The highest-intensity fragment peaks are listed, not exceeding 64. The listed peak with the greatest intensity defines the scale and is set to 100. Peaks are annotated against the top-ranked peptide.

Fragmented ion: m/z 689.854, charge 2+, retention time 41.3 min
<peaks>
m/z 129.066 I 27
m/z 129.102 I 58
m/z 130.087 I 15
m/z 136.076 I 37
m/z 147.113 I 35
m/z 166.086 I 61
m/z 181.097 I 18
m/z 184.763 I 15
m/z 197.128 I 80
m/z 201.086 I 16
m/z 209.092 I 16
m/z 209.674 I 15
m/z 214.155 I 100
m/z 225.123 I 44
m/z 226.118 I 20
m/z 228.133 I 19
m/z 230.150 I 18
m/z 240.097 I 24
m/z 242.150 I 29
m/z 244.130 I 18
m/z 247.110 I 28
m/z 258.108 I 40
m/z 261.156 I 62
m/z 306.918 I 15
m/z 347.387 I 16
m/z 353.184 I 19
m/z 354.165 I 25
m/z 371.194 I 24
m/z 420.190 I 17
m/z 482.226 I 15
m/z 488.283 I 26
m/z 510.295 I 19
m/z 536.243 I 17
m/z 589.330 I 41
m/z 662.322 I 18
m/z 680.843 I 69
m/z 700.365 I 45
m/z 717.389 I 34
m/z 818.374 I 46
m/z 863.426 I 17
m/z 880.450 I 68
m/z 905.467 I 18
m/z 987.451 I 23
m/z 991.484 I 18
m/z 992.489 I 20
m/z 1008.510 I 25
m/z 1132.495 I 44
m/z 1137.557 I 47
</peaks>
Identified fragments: y1 = 147.113; y2 = 261.156; y4 = 488.283; y5 = 589.330; y6 = 717.389; y7 = 880.450; y8 = 1008.510; y9 = 1137.557; b2 = 242.150; b3 = 371.194; b5 = 662.322; y1-18 = 129.102; y1-17 = 130.087; y2-17 = 244.130; y6-17 = 700.365; y7-17 = 863.426; y8-17 = 991.484; b2-17 = 225.123; b3-18 = 353.184; b3-17 = 354.165; b4-17 = 482.226; b8-18 = 987.451; a2 = 214.155; prec-18^2 = 680.843; int. NL = 228.133; int. EQ-18 = 240.097; int. EQ = 258.108; int. QYQ = 420.190; immonium Y = 136.076; y8-17+i = 992.489
What it could be:
#1 QLEQYQTNLNK (prob. 99%)
Modifications: none
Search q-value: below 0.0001
Residues the ladder does not order: Q1-L2, N8-L9

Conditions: Organism: Trichoplusia ni. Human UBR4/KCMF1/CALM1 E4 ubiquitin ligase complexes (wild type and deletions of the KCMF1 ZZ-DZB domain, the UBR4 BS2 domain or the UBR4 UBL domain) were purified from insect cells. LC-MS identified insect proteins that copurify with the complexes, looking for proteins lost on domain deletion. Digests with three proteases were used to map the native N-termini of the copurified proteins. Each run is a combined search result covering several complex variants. Experimental condition: strain: High Five cells; material: purified recombinant human UBR4/KCMF1/CALM1 complex with copurified insect proteins; extract: HisTrap affinity and size-exclusion purification. The enzyme used for digestion was trypsin. Tandem mass spectra were obtained on Orbitrap Exploris 480 by means of HCD fragmentation.